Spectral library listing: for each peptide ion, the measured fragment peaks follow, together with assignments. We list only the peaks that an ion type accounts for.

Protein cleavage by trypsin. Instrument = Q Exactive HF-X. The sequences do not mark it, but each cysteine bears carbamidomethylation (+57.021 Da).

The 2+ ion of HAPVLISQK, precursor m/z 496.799
[101.0710,176] (Q immonium) / [110.0710,999] (H immonium) / [129.1020,822] (y1-H2O) / [130.0860,406] (y1-NH3) / [147.1120,468] (y1) /
[181.1080,372] (a2) / [197.1280,95] (internal PV) / [201.1220,89] (internal IS) / [209.1030,696] (b2) / [257.1600,104] (y2-H2O) /
[258.1440,331] (y2-NH3) / [275.1700,121] (y2) / [310.2120,164] (internal PVL) / [362.2020,149] (y3) / [475.2860,285] (y4) /
[784.4910,332] (y7)
Match probability: 99%